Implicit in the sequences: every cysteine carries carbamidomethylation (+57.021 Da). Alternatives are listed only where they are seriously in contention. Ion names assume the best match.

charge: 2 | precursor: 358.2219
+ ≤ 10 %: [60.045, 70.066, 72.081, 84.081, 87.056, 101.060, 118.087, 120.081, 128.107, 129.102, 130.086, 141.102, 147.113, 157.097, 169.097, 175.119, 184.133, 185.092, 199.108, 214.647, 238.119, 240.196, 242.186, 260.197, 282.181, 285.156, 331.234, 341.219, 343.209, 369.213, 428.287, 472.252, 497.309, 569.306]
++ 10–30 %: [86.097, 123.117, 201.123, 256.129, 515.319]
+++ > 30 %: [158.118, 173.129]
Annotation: 173.129 [a2], 86.097 [Imm-L/I], 256.129 [int PAS], 515.319 [y5], 201.123 [b2], 260.197 [y2], 147.113 [y1], 70.066 [Imm-P], 129.102 [y1-H2O], 60.045 [a1], 369.213 [b4], 238.119 [int PAS-H2O], 341.219 [a4], 130.086 [y1-NH3], 497.309 [y5-H2O], 282.181 [int LPA], 84.081 [Imm-K-NH3], 242.186 [y2-H2O]
Top hit: SLPASLK, low, 45% / SIPASIK, low, 45%
I/L variants: identical fragment masses.

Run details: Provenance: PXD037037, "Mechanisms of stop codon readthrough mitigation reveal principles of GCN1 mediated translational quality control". The study's record names Caenorhabditis elegans and Homo sapiens. Digestion protease: trypsin. Acquisition details: instrument Q Exactive HF, fragmentation HCD.